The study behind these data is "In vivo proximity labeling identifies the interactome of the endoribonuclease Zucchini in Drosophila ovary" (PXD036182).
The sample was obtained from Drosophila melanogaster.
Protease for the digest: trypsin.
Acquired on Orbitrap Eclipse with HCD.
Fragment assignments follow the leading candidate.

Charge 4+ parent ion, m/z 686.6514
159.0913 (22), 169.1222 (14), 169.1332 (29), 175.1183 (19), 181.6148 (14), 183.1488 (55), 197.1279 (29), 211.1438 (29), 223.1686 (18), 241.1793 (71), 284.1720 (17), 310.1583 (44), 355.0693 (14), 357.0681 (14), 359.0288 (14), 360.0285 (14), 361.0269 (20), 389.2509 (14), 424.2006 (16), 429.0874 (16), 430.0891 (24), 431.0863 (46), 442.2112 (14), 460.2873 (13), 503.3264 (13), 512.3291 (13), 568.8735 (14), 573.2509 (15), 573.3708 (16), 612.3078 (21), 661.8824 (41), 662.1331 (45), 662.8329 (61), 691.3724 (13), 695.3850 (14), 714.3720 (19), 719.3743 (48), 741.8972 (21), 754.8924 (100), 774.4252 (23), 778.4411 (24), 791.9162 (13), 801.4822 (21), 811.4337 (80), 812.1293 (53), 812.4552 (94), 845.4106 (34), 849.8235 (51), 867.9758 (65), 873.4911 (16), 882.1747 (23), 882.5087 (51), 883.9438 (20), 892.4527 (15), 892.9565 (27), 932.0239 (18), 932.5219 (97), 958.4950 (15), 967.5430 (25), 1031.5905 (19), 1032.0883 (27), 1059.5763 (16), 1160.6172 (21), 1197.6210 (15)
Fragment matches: {"175.12": "y(1)", "389.25": "y(3)", "612.31": "y(11)++", "662.83": "y(12)++", "719.37": "y(13)++", "754.89": "y(14)++", "811.43": "y(15)++", "867.98": "y(16)++", "932.02": "y(17)++", "967.54": "y(18)++", "1031.59": "y(19)++", "778.44": "y(22)+++", "812.13": "y(23)+++", "849.82": "y(24)+++", "882.17": "y(25)+++", "661.88": "y(25)++++", "197.13": "b(2)", "169.13": "a(2)", "662.13": "y(25)++++ iso1", "882.51": "y(25)+++ iso1", "1032.09": "y(19)++ iso1"}
Call: VPLTSALKAKILALTGQYGTGRDTLR
Confidence: 99%
Calculated mass: 2742.5756 Da
Error: +0.3 ppm
Intensity explained: 45%
Bonds covered: 15 of 25
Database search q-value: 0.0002
Protein: Calcium-transporting ATPase sarcoplasmic/endoplasmic reticulum type (SERCA, P22700)
Location: 535-560
Organism: Drosophila melanogaster
Measured neutral mass: 2742.576 Da
Residues whose order the peaks leave open: S5-L7, G16-D23, T24-L25
Probable co-eluting peptide: NVTWVIVNLC[Carbamidomethyl]R [z=2] - y(6) 774.43, y(7) 873.49, y(8) 1059.58, y(9) 1160.62